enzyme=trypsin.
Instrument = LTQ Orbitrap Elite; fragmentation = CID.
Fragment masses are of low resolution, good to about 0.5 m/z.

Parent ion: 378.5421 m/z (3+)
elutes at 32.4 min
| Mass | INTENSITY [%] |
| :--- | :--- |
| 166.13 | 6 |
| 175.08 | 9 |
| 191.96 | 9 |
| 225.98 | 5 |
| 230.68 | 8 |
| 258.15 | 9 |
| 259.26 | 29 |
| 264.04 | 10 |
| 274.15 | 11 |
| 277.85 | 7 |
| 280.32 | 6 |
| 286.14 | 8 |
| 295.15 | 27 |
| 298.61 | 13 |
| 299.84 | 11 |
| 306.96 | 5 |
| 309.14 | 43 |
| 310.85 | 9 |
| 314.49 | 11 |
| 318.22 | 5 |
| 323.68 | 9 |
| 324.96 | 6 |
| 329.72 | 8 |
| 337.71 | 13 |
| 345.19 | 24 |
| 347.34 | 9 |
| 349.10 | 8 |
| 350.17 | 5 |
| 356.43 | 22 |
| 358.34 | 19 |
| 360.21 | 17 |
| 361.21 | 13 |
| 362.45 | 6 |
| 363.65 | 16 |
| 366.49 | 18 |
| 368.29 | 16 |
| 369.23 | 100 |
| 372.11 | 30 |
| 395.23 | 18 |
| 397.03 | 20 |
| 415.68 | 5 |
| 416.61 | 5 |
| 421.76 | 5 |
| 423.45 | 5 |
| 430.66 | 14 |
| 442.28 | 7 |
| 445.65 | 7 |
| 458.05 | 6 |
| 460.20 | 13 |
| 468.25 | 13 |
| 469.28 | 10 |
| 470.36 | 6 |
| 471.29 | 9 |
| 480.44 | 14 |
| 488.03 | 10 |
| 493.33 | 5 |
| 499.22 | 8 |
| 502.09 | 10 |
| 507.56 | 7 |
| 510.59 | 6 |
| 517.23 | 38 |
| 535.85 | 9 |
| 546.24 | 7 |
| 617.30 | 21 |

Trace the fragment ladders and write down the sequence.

For the precursor at m/z 378.5421 in charge state 3+, the neutral mass is 1132.604 Da.

y-ion series, C-terminus onward, starting at 19.018 (water plus a proton):
y1 175.08: +156.06 = R
y2 274.15: +99.07 = V
y3 345.19: +71.04 = A
y4 460.20: +115.01 = D
y5 517.23: +57.03 = G
MH+ - last y ion: 616.38 = a gap, not read here

Start at 1.007 (a proton) and follow the b series from the N-terminus:
b ion 546.24: +545.23 = a gap, not read here
b ion 617.30: +71.06 = A

Result: [gap 545.23]AGDAVR, incomplete where a mass is shown.

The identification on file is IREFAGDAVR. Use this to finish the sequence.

545.23: IREF, 545.296 by calculation
Calculated mass 1132.599 Da; observed 1132.604 Da.

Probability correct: 99%
Marked peaks: 175.08 (y1) | 259.26 (y5²⁺) | 274.15 (y2) | 309.14 (b5²⁺) | 337.71 (b6²⁺) | 345.19 (y3) | 368.29 (y7²⁺) | 395.23 (b7²⁺) | 430.66 (b8²⁺) | 442.28 (y4-H2O) | 460.20 (y4) | 480.44 (b9²⁺) | 517.23 (y5) | 546.24 (b4) | 617.30 (b5)